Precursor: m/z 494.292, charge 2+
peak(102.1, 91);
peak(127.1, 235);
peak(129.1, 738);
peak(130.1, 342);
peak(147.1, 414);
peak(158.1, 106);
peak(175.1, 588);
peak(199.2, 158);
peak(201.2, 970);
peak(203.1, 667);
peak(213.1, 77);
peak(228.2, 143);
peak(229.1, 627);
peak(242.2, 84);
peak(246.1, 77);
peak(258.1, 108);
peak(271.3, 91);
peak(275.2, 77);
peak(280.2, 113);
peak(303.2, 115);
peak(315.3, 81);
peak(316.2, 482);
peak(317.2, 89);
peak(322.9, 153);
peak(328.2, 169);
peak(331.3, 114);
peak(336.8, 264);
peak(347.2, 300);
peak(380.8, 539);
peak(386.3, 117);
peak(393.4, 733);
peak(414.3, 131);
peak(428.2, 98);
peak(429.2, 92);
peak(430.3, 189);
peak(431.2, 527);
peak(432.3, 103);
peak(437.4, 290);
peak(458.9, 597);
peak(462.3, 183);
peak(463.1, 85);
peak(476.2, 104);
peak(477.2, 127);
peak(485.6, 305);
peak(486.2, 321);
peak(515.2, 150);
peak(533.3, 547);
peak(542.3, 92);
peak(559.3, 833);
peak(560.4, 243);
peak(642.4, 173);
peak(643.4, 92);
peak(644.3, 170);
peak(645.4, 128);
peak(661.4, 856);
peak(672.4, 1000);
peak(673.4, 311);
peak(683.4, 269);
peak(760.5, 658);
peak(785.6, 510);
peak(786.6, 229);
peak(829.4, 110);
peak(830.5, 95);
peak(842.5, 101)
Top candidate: AMIIKQQR - confident, 99%
Modifications: none | Chemical formula: C42H78N14O11S | Share of listed intensity explained: 42% | Bond coverage: 6 of 7 | From protein: Small ribosomal subunit protein uS14 (rpsZ, B8I7Z2) | Location: 5-12 | Observed mass: 986.569 Da | Order not shown by the fragments: Q7-R8
What each peak is:
peak(102.1, 91) "none";
peak(127.1, 235) "none";
peak(129.1, 738) "none";
peak(130.1, 342) "none";
peak(147.1, 414) "none";
peak(158.1, 106) "y1-NH3";
peak(175.1, 588) "a2 or y1";
peak(199.2, 158) "none";
peak(201.2, 970) "none";
peak(203.1, 667) "b2";
peak(213.1, 77) "none";
peak(228.2, 143) "none";
peak(229.1, 627) "none";
peak(242.2, 84) "none";
peak(246.1, 77) "none";
peak(258.1, 108) "none";
peak(271.3, 91) "none";
peak(275.2, 77) "none";
peak(280.2, 113) "y4++";
peak(303.2, 115) "y2";
peak(315.3, 81) "none";
peak(316.2, 482) "b3";
peak(317.2, 89) "none";
peak(322.9, 153) "none";
peak(328.2, 169) "none";
peak(331.3, 114) "none";
peak(336.8, 264) "y5++";
peak(347.2, 300) "none";
peak(380.8, 539) "none";
peak(386.3, 117) "none";
peak(393.4, 733) "y6++";
peak(414.3, 131) "none";
peak(428.2, 98) "none";
peak(429.2, 92) "none";
peak(430.3, 189) "none";
peak(431.2, 527) "y3";
peak(432.3, 103) "y3 iso1";
peak(437.4, 290) "none";
peak(458.9, 597) "y7++";
peak(462.3, 183) "none";
peak(463.1, 85) "none";
peak(476.2, 104) "none";
peak(477.2, 127) "none";
peak(485.6, 305) "p-H2O++";
peak(486.2, 321) "none";
peak(515.2, 150) "none";
peak(533.3, 547) "none";
peak(542.3, 92) "y4-NH3";
peak(559.3, 833) "y4";
peak(560.4, 243) "y4 iso1";
peak(642.4, 173) "none";
peak(643.4, 92) "none";
peak(644.3, 170) "none";
peak(645.4, 128) "none";
peak(661.4, 856) "none";
peak(672.4, 1000) "y5";
peak(673.4, 311) "y5 iso1";
peak(683.4, 269) "none";
peak(760.5, 658) "none";
peak(785.6, 510) "y6";
peak(786.6, 229) "y6 iso1";
peak(829.4, 110) "none";
peak(830.5, 95) "none";
peak(842.5, 101) "none"

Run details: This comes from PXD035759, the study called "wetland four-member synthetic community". Cell pellets lysed in SDS/DTT buffer at 60 °C, TCA/acetone precipitation, filter-aided sample preparation with Trypsin/LysC digestion; 2D-LC-MS/MS, label-free, on an Orbitrap instrument. Conditions of this sample: organism: Ruminiclostridium cellulolyticum + Desulfovibrio vulgaris + Methanospirillum hungatei + Methanosaeta concilii; strain: H10 + Hildenborough + JF-1 + GP6; material: cells (quad-culture cell pellet); medium: modified VM medium with 10 g/L cellulose. Proteolysis was carried out with trypsin. These are HCD spectra acquired on LTQ Orbitrap Elite. The fragment scans are low resolution (about ±0.5 m/z).